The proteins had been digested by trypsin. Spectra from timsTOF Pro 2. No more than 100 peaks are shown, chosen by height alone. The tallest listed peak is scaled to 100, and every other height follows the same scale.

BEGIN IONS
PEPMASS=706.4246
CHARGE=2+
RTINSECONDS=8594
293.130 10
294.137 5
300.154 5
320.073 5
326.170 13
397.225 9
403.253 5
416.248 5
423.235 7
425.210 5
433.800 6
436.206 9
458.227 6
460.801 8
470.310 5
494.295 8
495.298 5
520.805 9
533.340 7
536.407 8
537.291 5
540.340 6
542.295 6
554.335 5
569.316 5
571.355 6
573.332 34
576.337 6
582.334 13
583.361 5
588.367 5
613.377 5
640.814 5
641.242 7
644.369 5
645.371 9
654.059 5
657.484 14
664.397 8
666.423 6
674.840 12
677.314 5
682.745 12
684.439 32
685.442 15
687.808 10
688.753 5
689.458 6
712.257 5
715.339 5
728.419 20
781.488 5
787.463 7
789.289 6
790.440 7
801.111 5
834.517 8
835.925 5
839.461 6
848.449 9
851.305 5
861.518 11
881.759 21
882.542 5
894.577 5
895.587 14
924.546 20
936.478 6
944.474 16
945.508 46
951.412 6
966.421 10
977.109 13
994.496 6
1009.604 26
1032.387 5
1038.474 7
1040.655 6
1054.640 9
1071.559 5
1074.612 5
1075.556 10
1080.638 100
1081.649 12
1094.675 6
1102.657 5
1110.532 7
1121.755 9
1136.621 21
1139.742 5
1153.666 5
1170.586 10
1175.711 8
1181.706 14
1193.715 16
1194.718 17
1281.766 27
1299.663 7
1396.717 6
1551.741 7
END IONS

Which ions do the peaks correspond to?
300.154 -> int(LDA); 326.170 -> int(PLD); 403.253 -> y4; 470.310 -> b4-18; 588.367 -> b11-18^2; 666.423 -> b6-18; 684.439 -> b6; 685.442 -> b6 13C; 728.419 -> y7; 781.488 -> b7; 894.577 -> b8; 924.546 -> y9; 1009.604 -> b9; 1080.638 -> b10; 1081.649 -> b10 13C; 1175.711 -> b11-18; 1193.715 -> b11; 1194.718 -> b11 13C

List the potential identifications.
KLVFPVPLDALSL
Probability: 99%
Other candidates: none close

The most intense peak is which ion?
The ion b10 gives the peak at m/z 1080.638; it corresponds to the first 10 residues (KLVFPVPLDA), charge 1+.

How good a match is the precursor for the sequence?
We calculate m/z 706.4316, so the error is -9.9 ppm.